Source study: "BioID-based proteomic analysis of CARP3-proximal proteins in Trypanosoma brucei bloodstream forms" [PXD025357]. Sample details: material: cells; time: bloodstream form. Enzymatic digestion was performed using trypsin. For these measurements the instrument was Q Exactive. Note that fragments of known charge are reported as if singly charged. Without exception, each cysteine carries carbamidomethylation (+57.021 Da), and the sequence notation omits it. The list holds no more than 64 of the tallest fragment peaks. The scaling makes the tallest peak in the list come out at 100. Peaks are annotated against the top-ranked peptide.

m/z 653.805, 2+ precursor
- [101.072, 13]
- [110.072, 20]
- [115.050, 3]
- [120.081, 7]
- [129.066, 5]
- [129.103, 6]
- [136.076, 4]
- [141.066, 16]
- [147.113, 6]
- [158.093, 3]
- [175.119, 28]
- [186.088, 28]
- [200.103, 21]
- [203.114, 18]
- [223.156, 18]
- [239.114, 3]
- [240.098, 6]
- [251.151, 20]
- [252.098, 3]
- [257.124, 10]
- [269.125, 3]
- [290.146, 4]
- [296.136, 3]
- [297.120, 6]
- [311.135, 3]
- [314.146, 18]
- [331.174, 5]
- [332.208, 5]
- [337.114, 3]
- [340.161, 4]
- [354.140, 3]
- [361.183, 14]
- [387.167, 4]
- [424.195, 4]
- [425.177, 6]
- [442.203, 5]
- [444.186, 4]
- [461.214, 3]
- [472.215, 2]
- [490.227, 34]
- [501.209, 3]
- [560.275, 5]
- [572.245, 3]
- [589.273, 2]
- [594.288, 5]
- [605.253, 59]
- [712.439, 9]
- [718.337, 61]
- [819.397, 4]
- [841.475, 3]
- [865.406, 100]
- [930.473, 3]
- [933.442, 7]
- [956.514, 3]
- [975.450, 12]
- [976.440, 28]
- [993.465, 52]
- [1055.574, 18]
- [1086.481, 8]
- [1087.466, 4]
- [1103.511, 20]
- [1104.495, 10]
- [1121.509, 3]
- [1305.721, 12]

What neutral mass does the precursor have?
The calculation (m/z − 1.00728) × 2 returns 1305.595 Da.

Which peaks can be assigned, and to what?
865.406 [y7] | 718.337 [y6] | 605.253 [y5] | 993.465 [y8] | 490.227 [y4] | 186.088 [b3] | 175.119 [y1] | 976.440 [y8-NH3] | 200.103 [AQ internal] | 1103.511 [y9-H2O] | 314.146 [b4] | 361.183 [y3] | 101.072 [imm Q] | 975.450 [y8-H2O] | 1104.495 [y9-NH3] | 257.124 [QQ internal] | 120.081 [imm F] | 297.120 [b4-NH3] | 425.177 [b5-NH3] | 442.203 [b5] | 129.066 [GA internal] | 290.146 [y2] | 424.195 [b5-H2O] | 115.050 [b2] | 572.245 [b6-NH3] | 296.136 [b4-H2O] | 158.093 [a3] | 589.273 [b6] | 472.215 [y4-H2O]

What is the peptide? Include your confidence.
{"GGAQQFIDEADR": 0.99}